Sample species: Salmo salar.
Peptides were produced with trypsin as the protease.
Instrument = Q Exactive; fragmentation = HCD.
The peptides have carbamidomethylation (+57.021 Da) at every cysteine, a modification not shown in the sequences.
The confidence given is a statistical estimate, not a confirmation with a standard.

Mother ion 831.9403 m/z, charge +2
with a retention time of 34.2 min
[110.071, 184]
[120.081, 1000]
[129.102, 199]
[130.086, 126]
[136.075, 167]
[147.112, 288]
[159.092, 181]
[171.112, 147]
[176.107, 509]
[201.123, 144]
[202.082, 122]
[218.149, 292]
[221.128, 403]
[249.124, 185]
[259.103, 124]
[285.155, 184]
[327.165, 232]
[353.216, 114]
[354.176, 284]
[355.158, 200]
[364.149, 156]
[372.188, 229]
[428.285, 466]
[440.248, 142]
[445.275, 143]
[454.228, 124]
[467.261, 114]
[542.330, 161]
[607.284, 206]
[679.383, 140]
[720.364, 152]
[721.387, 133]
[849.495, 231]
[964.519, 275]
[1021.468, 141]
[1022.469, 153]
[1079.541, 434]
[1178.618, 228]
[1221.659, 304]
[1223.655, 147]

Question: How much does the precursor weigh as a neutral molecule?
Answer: 1661.866 Da = 2 × (m/z − 1.00728).

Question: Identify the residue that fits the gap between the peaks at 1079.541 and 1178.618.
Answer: That is a gap of 99.077, so it matches valine (V) (residue mass 99.068).

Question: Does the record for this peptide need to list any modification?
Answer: Yes, this peptide carries deamidation on N8.

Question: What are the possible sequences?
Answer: IGNSLVDN(deam)GIHNPLAK
P(correct): 0.99

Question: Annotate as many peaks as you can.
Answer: 147.112 y1; 218.149 y2; 428.285 y4; 542.330 y5; 679.383 y6; 849.495 y8; 964.519 y9; 1079.541 y10; 1178.618 y11; 171.112 b2; 285.155 b3; 372.188 b4; 129.102 y1-18; 130.086 y1-17; 201.123 y2-17; 354.176 b4-18; 355.158 b4-17; 467.261 b5-18; 202.082 internal-NS; 259.103 internal-GNS; 110.071 Imm-H

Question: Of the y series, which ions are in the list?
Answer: y1, y2, y4, y5, y6, y8, y9, y10 and y11.